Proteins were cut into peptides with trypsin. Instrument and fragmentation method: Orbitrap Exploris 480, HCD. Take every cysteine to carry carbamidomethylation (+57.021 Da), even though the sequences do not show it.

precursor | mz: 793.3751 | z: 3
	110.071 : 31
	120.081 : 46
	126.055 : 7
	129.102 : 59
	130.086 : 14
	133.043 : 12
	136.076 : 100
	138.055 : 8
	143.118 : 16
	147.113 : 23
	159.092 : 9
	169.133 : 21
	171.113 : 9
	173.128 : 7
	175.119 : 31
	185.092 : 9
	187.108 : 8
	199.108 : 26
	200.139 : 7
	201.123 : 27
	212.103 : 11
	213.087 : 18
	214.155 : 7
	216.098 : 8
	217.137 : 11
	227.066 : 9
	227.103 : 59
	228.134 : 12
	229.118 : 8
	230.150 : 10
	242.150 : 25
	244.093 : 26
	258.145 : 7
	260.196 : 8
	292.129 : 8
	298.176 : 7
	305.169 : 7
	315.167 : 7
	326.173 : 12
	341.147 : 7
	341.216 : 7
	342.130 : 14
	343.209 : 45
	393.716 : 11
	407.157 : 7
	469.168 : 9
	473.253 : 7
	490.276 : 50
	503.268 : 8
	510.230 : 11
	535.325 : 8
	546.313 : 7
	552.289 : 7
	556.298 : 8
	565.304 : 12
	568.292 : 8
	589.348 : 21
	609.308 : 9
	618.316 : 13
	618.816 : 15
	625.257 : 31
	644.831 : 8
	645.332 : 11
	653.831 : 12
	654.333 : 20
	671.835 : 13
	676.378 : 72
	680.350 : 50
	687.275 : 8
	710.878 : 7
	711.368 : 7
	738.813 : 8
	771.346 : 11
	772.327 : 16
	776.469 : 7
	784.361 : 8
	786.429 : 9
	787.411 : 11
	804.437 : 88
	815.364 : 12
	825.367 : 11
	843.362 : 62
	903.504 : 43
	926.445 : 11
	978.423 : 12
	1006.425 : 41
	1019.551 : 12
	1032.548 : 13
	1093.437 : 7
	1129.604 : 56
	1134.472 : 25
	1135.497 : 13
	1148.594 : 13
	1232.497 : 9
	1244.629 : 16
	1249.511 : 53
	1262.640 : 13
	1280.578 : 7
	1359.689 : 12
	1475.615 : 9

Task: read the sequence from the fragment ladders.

The neutral mass of the precursor (m/z 793.3751, 3+) is 2377.103 Da.

With water plus a proton (19.018) as the starting point, the y ladder from the C-terminus reads:
y1 175.119: +156.101 = R
y3 343.209: +168.090 = a gap, perhaps A + P
y4 490.276: +147.067 = F
y5 589.348: +99.072 = V
y6 676.378: +87.030 = S
y7 804.437: +128.059 = Q
y8 903.504: +99.067 = V
y9 1032.548: +129.044 = E
y10 1129.604: +97.056 = P
y11 1244.629: +115.025 = D
Taking the last y ion from MH+ leaves 1133.48 = an open gap

Reading from the N-terminal end, the b series starts at a proton (1.007):
b? 510.230: +509.223 = an open gap
b? 625.257: +115.027 = D
b? 772.327: +147.070 = F
b? 843.362: +71.035 = A
b? 1006.425: +163.063 = Y
b? 1249.511: +243.086 = a gap, perhaps D + Q, or E + N, or G + W
b? 1475.615: +226.104 = a gap, perhaps E + P

Between the cleavages of b 1006.425 and y 1244.629, by the precursor mass: 128.06 = Q

Result: (509.223 Da)DFAYQDPEVQSVF(168.090 Da)R, incomplete where a mass is shown.

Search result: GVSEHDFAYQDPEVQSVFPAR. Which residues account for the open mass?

GVSEH weighs 509.223, for the gap of 509.223.
PA weighs 168.090, for the gap of 168.090.
Total: 2377.097 Da calculated, 2377.103 Da from the precursor.

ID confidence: 99%
Marked peaks: {"y1+ +R": 175.119, "y3+ +PA": 343.209, "y4+ +F": 490.276, "y5+ +V": 589.348, "y6+ +S": 676.378, "y7+ +Q": 804.437, "y8+ +V": 903.504, "y9+ +E": 1032.548, "y10+ +P": 1129.604, "y10++": 565.304, "y11+ +D": 1244.629, "b5+": 510.230, "b6+ +D": 625.257, "b7+ +F": 772.327, "b8+ +A": 843.362, "b9+ +Y": 1006.425, "b11+ +QD": 1249.511, "b13+ +PE": 1475.615, "y4-NH3+": 473.253, "y7-H2O+": 786.429, "y7-NH3+": 787.411, "y7-H2O++": 393.716, "y10-H2O++": 556.298, "b11-NH3+": 1232.497, "a2+": 129.102, "a8+": 815.364, "int(DP-CO)": 185.092, "int(VS)": 187.108, "int(PE-CO)": 199.108, "int(VQ-CO)": 200.139, "int(EV-CO)": 201.123, "int(DP)": 213.087, "int(QS)": 216.098, "int(PE)": 227.103, "int(VQ)": 228.134, "int(EV)": 229.118, "int(QD)": 244.093, "int(YQ)": 292.129, "int(VQS)": 315.167, "int(PEV)": 326.173, "int(QDP)": 341.147, "int(DPE)": 342.130, "int(YQD)": 407.157, "int(SEHD)": 469.168, "imm(H)": 110.071, "imm(F)": 120.081, "imm(Y)": 136.076}